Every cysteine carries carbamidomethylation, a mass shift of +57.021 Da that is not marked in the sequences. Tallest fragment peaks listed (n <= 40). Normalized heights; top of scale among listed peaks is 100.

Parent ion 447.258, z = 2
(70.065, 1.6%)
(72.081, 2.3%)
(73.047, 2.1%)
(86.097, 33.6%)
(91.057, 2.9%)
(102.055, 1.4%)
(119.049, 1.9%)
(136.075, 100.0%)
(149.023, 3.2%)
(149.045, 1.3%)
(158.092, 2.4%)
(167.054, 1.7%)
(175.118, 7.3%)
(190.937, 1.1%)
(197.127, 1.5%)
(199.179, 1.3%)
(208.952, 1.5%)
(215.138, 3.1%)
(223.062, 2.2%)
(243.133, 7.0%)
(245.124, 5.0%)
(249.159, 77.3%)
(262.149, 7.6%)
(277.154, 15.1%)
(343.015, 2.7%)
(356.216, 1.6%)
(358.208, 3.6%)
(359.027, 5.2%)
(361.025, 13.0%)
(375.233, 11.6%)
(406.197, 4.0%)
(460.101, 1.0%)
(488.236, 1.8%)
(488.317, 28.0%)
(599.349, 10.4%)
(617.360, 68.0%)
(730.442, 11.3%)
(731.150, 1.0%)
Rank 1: YLELLSR
ID confidence: firm, 99%
Other contenders: none found
Molecular formula: C41H68N10O12; Calculated mass: 892.5018 Da; Bond coverage: 6 of 6; Taxon: Bacillus atrophaeus; Measured neutral mass: 892.501 Da
Ion assignments:
(70.065, 1.6%) <?>
(72.081, 2.3%) <?>
(73.047, 2.1%) <?>
(86.097, 33.6%) <imm(L/I)>
(91.057, 2.9%) <?>
(102.055, 1.4%) <imm(E)>
(119.049, 1.9%) <?>
(136.075, 100.0%) <imm(Y)>
(149.023, 3.2%) <?>
(149.045, 1.3%) <?>
(158.092, 2.4%) <y1-17>
(167.054, 1.7%) <?>
(175.118, 7.3%) <y1>
(190.937, 1.1%) <?>
(197.127, 1.5%) <?>
(199.179, 1.3%) <?>
(208.952, 1.5%) <?>
(215.138, 3.1%) <int(LE-28)>
(223.062, 2.2%) <?>
(243.133, 7.0%) <int(LE)>
(245.124, 5.0%) <y2-17>
(249.159, 77.3%) <a2>
(262.149, 7.6%) <y2>
(277.154, 15.1%) <b2>
(343.015, 2.7%) <?>
(356.216, 1.6%) <int(LEL)>
(358.208, 3.6%) <y3-17>
(359.027, 5.2%) <?>
(361.025, 13.0%) <?>
(375.233, 11.6%) <y3>
(406.197, 4.0%) <b3>
(460.101, 1.0%) <?>
(488.236, 1.8%) <?>
(488.317, 28.0%) <y4>
(599.349, 10.4%) <y5-18>
(617.360, 68.0%) <y5>
(730.442, 11.3%) <y6>
(731.150, 1.0%) <?>

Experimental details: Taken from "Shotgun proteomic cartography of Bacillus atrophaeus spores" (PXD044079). Source organism: Bacillus atrophaeus ATCC 9372. Conditions of this sample: strain: ATCC 9372; material: spores; extract: SDS-PAGE single band, trypsin digest. For digestion, trypsin was used. Instrument used: Q Exactive HF.